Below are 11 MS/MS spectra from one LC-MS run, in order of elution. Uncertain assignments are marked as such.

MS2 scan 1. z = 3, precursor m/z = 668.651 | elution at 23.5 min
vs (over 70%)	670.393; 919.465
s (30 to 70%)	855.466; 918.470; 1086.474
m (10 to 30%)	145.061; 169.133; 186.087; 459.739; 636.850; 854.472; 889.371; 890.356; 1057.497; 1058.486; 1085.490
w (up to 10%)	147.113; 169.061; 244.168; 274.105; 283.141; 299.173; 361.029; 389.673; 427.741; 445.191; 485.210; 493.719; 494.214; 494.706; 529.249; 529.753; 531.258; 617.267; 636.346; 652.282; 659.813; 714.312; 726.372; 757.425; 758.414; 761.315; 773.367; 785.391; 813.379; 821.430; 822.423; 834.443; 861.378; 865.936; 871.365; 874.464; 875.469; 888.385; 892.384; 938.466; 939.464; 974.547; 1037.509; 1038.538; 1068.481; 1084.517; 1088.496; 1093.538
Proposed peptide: SGQ(+0.98)SEDRQ(+0.98)PVPGQQM(+15.99)TLK
Match confidence: toss-up, 60%
Lower-ranked matches: SGQ(+0.98)SEDRQPVPGQQM(+15.99)TLK at M+1, long shot, 25%; SGQSEDRQ(+0.98)PVPGQQM(+15.99)TLK at M+1, long shot, 5%
A deamidated peptide is hard to tell from a heavier isotope of the unmodified one.
Assigned peaks (top candidate):
- 918.470: y8
- 1086.474: b10
- 459.739: y8^2
- 890.356: b8
- 1058.486: a10
- 145.061: b2
- 821.430: y7
- 274.105: b3
- 494.214: b9^2
- 822.423: y14^2
- 761.315: b7
- 636.346: y5
- 147.113: y1
- 427.741: y8-CH4SO^2
- 283.141: internal PGQ
- 757.425: y7-CH4SO
- 865.936: y15^2
- 485.210: b9-H2O^2
- 1068.481: b10-H2O

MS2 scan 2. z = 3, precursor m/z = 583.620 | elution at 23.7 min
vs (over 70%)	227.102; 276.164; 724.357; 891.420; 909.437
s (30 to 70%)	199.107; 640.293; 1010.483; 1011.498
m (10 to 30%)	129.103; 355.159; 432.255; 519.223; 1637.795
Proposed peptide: PEQGVEVTGQYEREK
Match confidence: near certain, 99%
Assigned peaks:
- 909.437: y7
- 891.420: y7-H2O
- 724.357: y5
- 227.102: b2
- 199.107: a2
- 1010.483: y8
- 640.293: b6
- 129.103: y1-H2O
- 432.255: y3
- 355.159: b3

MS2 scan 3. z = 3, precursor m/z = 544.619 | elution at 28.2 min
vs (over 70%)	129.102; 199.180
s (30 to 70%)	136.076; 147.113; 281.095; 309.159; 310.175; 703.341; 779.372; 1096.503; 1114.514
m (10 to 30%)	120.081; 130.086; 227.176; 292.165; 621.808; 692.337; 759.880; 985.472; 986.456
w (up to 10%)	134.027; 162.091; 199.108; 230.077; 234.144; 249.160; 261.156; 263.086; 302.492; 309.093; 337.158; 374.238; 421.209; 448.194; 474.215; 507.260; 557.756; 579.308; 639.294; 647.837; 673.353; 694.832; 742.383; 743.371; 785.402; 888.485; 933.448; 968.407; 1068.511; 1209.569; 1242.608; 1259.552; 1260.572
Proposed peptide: IIYKENERFQ(+0.98)YK
Match confidence: very likely, 95%
Assigned peaks:
- 199.180: a2
- 129.102: y1-H2O
- 703.341: y10^2
- 310.175: y2
- 136.076: immonium Y
- 1114.514: y8
- 1096.503: y8-H2O
- 147.113: y1
- 227.176: b2
- 621.808: y9^2
- 292.165: y2-H2O
- 120.081: immonium F
- 130.086: y1-NH3
- 759.880: y11^2
- 985.472: y7
- 557.756: y8^2
- 694.832: y10-NH3^2
- 743.371: b11^2
- 742.383: y5
- 421.209: y3-H2O
- 1242.608: y9

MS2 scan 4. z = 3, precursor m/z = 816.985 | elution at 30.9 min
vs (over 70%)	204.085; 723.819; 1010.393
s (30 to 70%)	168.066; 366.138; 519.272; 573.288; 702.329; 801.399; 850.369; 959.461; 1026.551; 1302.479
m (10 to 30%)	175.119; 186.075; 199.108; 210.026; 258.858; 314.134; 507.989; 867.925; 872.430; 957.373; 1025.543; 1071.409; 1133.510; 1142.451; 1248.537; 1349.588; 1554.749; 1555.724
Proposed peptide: C(+57.02)GEVRN(-17.03)EENAC(+57.02)HC(+57.02)SEDC(+57.02)LAR
Match confidence: long shot, 35%
Assigned peaks:
- 1010.393: y8
- 850.369: y7
- 1302.479: b11
- 519.272: y4
- 1142.451: b10
- 1071.409: b9
- 175.119: y1
- 957.373: b8

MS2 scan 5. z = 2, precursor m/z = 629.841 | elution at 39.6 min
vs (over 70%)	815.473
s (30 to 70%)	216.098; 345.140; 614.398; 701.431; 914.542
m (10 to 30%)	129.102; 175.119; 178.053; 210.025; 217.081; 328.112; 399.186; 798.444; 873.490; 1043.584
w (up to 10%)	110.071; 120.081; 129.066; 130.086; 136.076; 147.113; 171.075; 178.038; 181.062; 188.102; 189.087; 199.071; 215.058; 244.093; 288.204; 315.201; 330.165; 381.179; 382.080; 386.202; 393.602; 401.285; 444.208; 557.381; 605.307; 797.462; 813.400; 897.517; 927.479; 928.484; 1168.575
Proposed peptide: TNQ(+0.98)VNSGGVLLR
Match confidence: near certain, 98%
Assigned peaks:
- 815.473: y8
- 216.098: b2
- 345.140: b3
- 914.542: y9
- 701.431: y7
- 614.398: y6
- 1043.584: y10
- 328.112: b3-NH3
- 175.119: y1
- 798.444: y8-NH3
- 244.093: internal NQ(+0.98)
- 199.071: b2-NH3
- 557.381: y5
- 401.285: y3
- 288.204: y2
- 444.208: b4
- 897.517: y9-NH3
- 797.462: y8-H2O
- 188.102: a2

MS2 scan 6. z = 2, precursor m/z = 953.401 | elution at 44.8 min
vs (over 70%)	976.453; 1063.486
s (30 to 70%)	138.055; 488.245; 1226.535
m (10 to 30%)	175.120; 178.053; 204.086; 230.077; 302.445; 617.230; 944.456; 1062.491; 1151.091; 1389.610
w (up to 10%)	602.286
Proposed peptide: NN(+0.98)EGTYYSPNYNPQ(+0.98)SR
Match confidence: toss-up, 55%
Lower-ranked matches: N(+0.98)NEGTYYSPNYNPQ(+0.98)SR, toss-up, 40%
The site of the modification is ambiguous.
Assigned peaks (top candidate):
- 1063.486: y9
- 976.453: y8
- 1226.535: y10
- 488.245: y4
- 1389.610: y11
- 230.077: b2
- 175.120: y1
- 602.286: y5

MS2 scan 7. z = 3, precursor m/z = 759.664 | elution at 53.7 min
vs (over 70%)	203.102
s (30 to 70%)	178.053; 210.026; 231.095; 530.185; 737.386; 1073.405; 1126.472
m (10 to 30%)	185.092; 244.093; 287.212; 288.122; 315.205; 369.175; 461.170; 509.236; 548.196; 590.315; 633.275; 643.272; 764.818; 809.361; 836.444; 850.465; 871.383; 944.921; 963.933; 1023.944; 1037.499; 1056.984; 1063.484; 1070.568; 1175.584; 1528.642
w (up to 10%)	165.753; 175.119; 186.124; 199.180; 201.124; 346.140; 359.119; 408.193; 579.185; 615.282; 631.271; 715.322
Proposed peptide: TEGTFNVEC(+57.02)LTTDHYTGGM(+15.99)K
Match confidence: very likely, 90%
Assigned peaks:
- 203.102: a2
- 231.095: b2
- 1126.472: y10
- 944.921: y16^2
- 1023.944: y18^2
- 871.383: y15^2
- 1528.642: y13
- 809.361: y7
- 764.818: y13^2
- 288.122: b3
- 509.236: y5
- 408.193: y4

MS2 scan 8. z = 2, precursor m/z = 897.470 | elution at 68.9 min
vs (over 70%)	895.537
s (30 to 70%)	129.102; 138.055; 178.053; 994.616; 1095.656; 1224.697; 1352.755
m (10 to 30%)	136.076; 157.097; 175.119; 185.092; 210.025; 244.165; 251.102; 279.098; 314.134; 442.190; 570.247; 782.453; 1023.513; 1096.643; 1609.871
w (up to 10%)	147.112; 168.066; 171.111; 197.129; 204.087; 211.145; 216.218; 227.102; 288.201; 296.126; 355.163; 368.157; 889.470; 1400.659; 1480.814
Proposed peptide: SPEQQETVLD(-18.01)GNLIIR
Match confidence: likely, 80%
Assigned peaks:
- 895.537: y8
- 1095.656: y10
- 1224.697: y11
- 1352.755: y12
- 994.616: y9
- 782.453: y7
- 185.092: b2
- 175.119: y1
- 442.190: b4
- 157.097: a2
- 314.134: b3
- 1609.871: y14
- 570.247: b5
- 355.163: internal PEQ
- 296.126: b3-H2O
- 227.102: internal PE
- 1480.814: y13
- 288.201: y2

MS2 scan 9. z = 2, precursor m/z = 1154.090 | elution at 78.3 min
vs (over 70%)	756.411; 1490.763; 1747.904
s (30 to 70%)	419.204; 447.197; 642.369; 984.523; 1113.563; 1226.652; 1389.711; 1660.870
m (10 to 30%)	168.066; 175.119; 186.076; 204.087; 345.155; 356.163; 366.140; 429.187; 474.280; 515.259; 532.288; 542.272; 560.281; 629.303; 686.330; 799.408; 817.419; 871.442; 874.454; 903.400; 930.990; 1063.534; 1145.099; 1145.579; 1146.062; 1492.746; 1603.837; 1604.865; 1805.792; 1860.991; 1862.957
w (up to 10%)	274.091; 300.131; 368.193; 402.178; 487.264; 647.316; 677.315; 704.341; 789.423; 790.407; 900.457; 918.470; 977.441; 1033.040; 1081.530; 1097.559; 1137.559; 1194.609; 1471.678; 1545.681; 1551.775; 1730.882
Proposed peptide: none found

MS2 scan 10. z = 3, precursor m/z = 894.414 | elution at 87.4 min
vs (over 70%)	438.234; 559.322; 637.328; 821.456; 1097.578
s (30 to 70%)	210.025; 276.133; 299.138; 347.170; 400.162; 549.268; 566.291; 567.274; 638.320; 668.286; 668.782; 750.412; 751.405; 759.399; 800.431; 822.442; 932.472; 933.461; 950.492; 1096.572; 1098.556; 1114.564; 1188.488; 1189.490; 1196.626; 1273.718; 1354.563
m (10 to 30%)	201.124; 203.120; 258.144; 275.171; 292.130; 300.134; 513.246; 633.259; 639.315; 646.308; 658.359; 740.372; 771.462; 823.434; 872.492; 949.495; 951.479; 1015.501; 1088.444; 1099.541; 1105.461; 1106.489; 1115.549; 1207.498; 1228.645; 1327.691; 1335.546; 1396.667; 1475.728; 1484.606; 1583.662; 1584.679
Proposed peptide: YYGGGYGSTQATFMVFQ(+0.98)ALAQYQK at M+1
Match confidence: likely, 75%
Lower-ranked matches: YYGGGYGSTQ(+0.98)ATFMVFQ(+0.98)ALAQYQK, long shot, 5%
A deamidated peptide is hard to tell from a heavier isotope of the unmodified one.
Assigned peaks (top candidate):
- 821.456: y7
- 438.234: y3
- 637.328: y5
- 1189.490: b12-NH3
- 1188.488: b12-H2O
- 750.412: y6
- 299.138: a2
- 566.291: y4
- 950.492: y8
- 1196.626: y10
- 549.268: y4-NH3
- 933.461: y8-NH3
- 1335.546: b13-H2O
- 258.144: y2-NH3
- 275.171: y2
- 1484.606: b14
- 1584.679: b15 iso1
- 1105.461: b11
- 1583.662: b15
- 1088.444: b11-NH3

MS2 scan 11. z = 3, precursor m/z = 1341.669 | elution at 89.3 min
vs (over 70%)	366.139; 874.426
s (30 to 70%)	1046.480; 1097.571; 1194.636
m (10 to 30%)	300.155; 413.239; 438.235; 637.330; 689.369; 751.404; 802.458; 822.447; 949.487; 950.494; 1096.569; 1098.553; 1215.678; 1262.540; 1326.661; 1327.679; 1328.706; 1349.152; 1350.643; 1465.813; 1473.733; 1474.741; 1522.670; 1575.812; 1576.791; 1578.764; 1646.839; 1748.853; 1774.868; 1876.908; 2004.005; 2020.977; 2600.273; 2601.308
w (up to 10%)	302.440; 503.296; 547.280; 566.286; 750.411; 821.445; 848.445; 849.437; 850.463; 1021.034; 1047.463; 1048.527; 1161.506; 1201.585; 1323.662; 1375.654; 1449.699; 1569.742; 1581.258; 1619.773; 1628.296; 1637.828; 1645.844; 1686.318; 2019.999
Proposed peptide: GIEILNQVQ(+0.98)ESLPELSN(+0.98)HASILIM(+15.99)LTDGDPTEGVTDR
Match confidence: toss-up, 60%
Lower-ranked matches: GIEILNQVQESLPELSN(+0.98)HASILIM(+15.99)LTDGDPTEGVTDR at M+1, long shot, 15%; GIEILNQVQ(+0.98)ESLPELSNHASILIM(+15.99)LTDGDPTEGVTDR at M+1, long shot, 10%
A deamidated peptide is hard to tell from a heavier isotope of the unmodified one.
Assigned peaks (top candidate):
- 874.426: y8
- 1194.636: b22^2
- 1046.480: y10
- 1646.839: b15-H2O
- 1748.853: y16
- 300.155: b3
- 751.404: b7-NH3
- 1578.764: y29^2
- 1262.540: y12
- 413.239: b4
- 1522.670: y14
- 2004.005: b18
- 1375.654: y13
- 1619.773: y30-NH3^2
- 850.463: b8-NH3
- 1569.742: y29-H2O^2
- 2019.999: y19
- 1161.506: y11
- 750.411: b7-H2O
- 1628.296: y30^2
- 1449.699: y27^2
- 547.280: y5

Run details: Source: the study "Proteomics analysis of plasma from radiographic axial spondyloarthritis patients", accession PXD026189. Organism of origin: Homo sapiens. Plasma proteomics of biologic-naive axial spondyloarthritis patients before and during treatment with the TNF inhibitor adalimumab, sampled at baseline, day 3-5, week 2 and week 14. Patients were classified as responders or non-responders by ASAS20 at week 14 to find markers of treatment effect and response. Proteolysis was carried out with trypsin. What were the spectra measured on? Q Exactive HF.